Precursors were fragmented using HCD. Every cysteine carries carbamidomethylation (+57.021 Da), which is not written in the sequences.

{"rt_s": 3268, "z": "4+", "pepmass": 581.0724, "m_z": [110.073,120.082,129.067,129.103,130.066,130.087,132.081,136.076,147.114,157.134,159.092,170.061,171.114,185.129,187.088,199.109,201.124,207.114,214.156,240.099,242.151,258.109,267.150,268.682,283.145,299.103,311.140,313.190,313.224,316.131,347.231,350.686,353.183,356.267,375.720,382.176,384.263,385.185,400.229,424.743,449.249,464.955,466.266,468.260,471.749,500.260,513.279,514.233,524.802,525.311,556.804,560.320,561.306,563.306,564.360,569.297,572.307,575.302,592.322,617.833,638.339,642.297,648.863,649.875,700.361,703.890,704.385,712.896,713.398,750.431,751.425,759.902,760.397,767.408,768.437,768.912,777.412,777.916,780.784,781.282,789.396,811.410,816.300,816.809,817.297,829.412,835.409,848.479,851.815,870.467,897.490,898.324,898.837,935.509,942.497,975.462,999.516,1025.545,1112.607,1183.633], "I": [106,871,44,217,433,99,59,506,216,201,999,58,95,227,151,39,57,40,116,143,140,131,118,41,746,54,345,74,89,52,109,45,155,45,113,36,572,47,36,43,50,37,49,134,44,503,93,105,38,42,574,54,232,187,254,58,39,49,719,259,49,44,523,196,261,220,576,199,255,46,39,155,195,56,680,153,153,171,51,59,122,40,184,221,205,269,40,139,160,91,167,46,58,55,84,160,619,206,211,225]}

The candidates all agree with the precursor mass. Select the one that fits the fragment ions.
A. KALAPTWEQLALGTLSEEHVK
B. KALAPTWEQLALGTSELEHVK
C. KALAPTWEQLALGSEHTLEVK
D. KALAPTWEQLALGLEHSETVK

KALAPTWEQLALGLEHSETVK (D). Matching b and y ions: 20 for A, 21 for B, 20 for C and 25 for D.

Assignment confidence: confident, 99%
What each peak is: 159.09 is immonium W, 592.32 is y11++, 768.44 is b7, 999.52 is y9, 704.39 is y13-NH3++, 556.80 is y10++, 384.26 is b4, 648.86 is y12++, 500.26 is y9++, 829.41 is y7, 700.36 is y6, 713.40 is y13++ M+1, 564.36 is b6-H2O, 561.31 is b10-NH3++, 185.13 is internal AL, 1183.63 is y11, 703.89 is y13-H2O++, 129.10 is y1-H2O, 147.11 is y1, 1112.61 is y10, 1025.55 is b9, 157.13 is internal AL-CO, 712.90 is y13++, 563.31 is y5, 777.92 is y14++ M+1, 897.49 is b8, 768.91 is y14-NH3++, 777.41 is y14++, 240.10 is internal EQ-H2O, 242.15 is internal QL, 258.11 is internal EQ, 214.16 is internal QL-CO, 375.72 is b7-H2O++, 347.23 is y3, 110.07 is immonium H, 514.23 is internal PTWE, 130.09 is y1-NH3, 171.11 is internal LG, 513.28 is b9++, 870.47 is y15++, 313.22 is b3, 942.50 is y8, 313.19 is internal QLA, 201.12 is internal TV, 316.13 is internal WE, 449.25 is b8++, 750.43 is b7-H2O, 356.27 is a4, 350.69 is y6++, 471.75 is y8++, 811.41 is y7-H2O, 199.11 is internal PT, 751.43 is b7-NH3